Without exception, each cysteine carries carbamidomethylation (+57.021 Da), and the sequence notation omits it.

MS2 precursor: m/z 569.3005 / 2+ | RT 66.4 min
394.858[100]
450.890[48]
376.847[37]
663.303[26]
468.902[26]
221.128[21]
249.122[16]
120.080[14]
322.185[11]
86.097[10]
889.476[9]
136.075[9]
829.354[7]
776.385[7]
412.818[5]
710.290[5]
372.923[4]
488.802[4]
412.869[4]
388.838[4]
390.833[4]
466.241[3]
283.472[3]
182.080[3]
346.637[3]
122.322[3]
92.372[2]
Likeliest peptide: TFIIPEDFR
Match confidence: 50%
Close rivals: TFILPEDFR, 50%
Mass alone cannot separate the I and L versions.
Assigned peaks (top candidate): Imm-L/I 86.10, Imm-F 120.08, a2+ 221.13, b2+ 249.12, y2+ 322.19, y5+ 663.30, y6+ 776.39, y7+ 889.48

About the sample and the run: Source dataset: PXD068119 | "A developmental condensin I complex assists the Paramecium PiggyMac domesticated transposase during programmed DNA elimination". The sample was obtained from Paramecium tetraurelia. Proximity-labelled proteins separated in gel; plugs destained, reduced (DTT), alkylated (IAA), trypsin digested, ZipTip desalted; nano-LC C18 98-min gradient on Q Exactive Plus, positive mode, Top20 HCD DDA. The sample was digested using trypsin.